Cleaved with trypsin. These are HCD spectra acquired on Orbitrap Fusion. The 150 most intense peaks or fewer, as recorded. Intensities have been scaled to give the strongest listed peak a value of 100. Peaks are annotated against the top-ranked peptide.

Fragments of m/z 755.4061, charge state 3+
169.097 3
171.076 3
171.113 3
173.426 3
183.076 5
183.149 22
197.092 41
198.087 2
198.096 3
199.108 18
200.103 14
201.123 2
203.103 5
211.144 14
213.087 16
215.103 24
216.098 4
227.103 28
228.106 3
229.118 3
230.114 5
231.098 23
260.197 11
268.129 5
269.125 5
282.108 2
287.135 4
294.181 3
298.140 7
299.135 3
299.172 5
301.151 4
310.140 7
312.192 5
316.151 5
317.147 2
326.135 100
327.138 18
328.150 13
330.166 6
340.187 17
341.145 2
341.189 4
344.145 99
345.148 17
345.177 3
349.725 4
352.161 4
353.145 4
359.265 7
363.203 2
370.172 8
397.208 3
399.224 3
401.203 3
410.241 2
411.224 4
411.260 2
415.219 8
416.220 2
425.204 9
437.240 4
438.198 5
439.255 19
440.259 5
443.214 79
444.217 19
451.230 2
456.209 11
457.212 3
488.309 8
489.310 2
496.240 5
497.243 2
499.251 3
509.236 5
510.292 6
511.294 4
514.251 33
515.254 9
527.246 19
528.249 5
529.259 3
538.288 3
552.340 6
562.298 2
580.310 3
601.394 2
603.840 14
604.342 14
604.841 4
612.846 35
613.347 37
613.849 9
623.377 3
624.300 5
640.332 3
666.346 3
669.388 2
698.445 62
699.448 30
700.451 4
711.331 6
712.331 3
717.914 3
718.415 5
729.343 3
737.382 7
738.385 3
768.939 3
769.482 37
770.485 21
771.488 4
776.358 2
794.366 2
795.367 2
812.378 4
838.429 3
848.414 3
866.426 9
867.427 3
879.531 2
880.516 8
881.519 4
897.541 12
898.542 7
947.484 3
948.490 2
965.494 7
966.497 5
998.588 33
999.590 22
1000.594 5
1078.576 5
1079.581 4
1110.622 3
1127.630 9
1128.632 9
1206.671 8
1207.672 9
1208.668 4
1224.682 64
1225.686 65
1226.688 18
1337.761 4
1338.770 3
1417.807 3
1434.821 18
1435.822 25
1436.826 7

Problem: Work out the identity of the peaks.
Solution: y2 at 260.197, y3 at 359.265, y4 at 488.309, y5 at 601.394, y6 at 698.445, y6(2+) at 349.725, y7 at 769.482, y8 at 897.541, y9 at 998.588, y10 at 1127.630, y11 at 1224.682, y11(2+) at 612.846, y12 at 1337.761, y12(2+) at 669.388, y13 at 1434.821, y13(2+) at 717.914, b2 at 215.103, b3 at 344.145, b4 at 443.214, b5 at 514.251, b7 at 729.343, y8-H2O at 879.531, y8-NH3 at 880.516, y11-H2O at 1206.671, y11-H2O(2+) at 603.840, b2-H2O at 197.092, b3-H2O at 326.135, b4-H2O at 425.204, b5-H2O at 496.240, b6-H2O at 624.300, b7-H2O at 711.331, b8-H2O at 812.378, a3 at 316.151, a4 at 415.219, int AP at 169.097, int VA at 171.113, int PL-CO at 183.149, int QS-H2O at 198.087, int TP at 199.108, int AQ at 200.103, int EV-CO at 201.123, int TE-CO at 203.103, int PL at 211.144, int TE-H2O at 213.087, int QS at 216.098, int PE at 227.103, int EV at 229.118, int TQ at 230.114, int TE at 231.098, int AQS-H2O at 269.125, int AQS at 287.135, int TPL-H2O at 294.181, int QST-H2O at 299.135, int VAQ at 299.172, int TQA at 301.151, int PET-H2O at 310.140, int TPL at 312.192, int QST at 317.147, int PET at 328.150, int TEV at 330.166, int LPE at 340.187, int STPL at 399.224, int TEVA at 401.203, int QAPI at 410.241, int APIE at 411.224, int PLPE at 437.240, int PIEV at 439.255, int PETQ at 456.209, int PETQA at 527.246, int PLPET at 538.288, int PIEVI at 552.340, int PLPETQ at 666.346, b2-H2O M+1 at 198.096, int PE M+1 at 228.106, b3-H2O M+1 at 327.138, int LPE M+1 at 341.189, b3 M+1 at 345.148, a4 M+1 at 416.220, int PIEV M+1 at 440.259, b4 M+1 at 444.217, int PETQ M+1 at 457.212, y4 M+1 at 489.310, b5-H2O M+1 at 497.243, b5 M+1 at 515.254, int PETQA M+1 at 528.249, y11-H2O(2+) M+1 at 604.342, y11-H2O(2+) M+2 at 604.841, y11(2+) M+1 at 613.347, y11(2+) M+2 at 613.849, y6 M+1 at 699.448, y6 M+2 at 700.451, b7-H2O M+1 at 712.331, y7 M+1 at 770.485, y7 M+2 at 771.488, y8-NH3 M+1 at 881.519, y8 M+1 at 898.542, y9 M+1 at 999.590, y9 M+2 at 1000.594, y10 M+1 at 1128.632, y11-H2O M+1 at 1207.672, y11-H2O M+2 at 1208.668, y11 M+1 at 1225.686, y11 M+2 at 1226.688, y12 M+1 at 1338.770, y13 M+1 at 1435.822, y13 M+2 at 1436.826

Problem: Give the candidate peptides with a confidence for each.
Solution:
1) [Acetyl]-ATEVAQSTPLPETQAPIEVIK | 99%

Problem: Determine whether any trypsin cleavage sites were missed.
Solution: None present.